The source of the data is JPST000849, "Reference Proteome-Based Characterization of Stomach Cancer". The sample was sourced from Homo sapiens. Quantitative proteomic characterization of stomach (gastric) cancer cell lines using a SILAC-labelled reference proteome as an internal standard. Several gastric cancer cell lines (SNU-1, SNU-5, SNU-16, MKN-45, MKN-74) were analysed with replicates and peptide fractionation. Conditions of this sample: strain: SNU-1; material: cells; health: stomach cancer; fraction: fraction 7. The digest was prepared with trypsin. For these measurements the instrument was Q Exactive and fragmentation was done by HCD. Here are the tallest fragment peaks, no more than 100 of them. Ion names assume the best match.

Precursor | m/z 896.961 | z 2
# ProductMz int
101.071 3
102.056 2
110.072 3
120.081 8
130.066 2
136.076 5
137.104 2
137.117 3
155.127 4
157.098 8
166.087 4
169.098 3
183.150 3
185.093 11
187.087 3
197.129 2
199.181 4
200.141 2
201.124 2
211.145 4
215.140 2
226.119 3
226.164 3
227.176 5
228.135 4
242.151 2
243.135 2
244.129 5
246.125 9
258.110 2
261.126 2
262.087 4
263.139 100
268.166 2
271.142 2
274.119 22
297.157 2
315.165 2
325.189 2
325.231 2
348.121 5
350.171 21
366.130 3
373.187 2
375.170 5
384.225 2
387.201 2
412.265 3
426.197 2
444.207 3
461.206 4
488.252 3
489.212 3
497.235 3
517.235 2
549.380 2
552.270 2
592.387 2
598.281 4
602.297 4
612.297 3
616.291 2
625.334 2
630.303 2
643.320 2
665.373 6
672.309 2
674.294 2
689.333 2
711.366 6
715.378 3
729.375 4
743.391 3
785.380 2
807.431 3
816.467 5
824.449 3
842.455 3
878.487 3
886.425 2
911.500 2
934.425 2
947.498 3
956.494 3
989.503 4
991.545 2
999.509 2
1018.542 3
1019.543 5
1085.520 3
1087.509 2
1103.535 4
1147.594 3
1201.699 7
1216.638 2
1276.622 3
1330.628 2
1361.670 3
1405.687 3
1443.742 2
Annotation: imm E at 102.056 | imm F at 120.081 | b2 at 157.098 | y1 at 166.087 | SP internal at 185.093 | TL-H2O internal at 197.129 | LL-CO internal at 199.181 | a3 at 200.141 | IS internal at 201.124 | TL internal at 215.140 | LL internal at 227.176 | b3 at 228.135 | M(+15.99)L internal at 261.126 | NM(+15.99) internal at 262.087 | y2 at 263.139 | b4-H2O at 297.157 | b4 at 315.165 | y3 at 350.171 | LNM(+15.99) internal at 375.170 | b5-H2O at 426.197 | b5 at 444.207 | LLNM(+15.99) internal at 488.252 | NM(+15.99)LN internal at 489.212 | b6-H2O at 497.235 | b7-H2O at 598.281 | b7 at 616.291 | b8-H2O at 711.366 | b8 at 729.375 | b9-H2O at 824.449 | b9 at 842.455 | y8-NH3 at 934.425 | b10 at 956.494 | b11-H2O at 1085.520 | b11 at 1103.535 | b12 at 1216.638 | b14 at 1443.742
Best candidate: VGASEATLLNM(+15.99)LNISPF
Posterior probability: 0.99
Modified residues: oxidation on M11 | Formula: C79H129N19O26S | Intensity explained: 54% | Cleavages seen: 13 of 16 | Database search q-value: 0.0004 | Neutral mass: 1791.907 Da | Termini: one end was not made by the enzyme | Residues the ladder does not order: V1-G2, A6-T7, N13-I14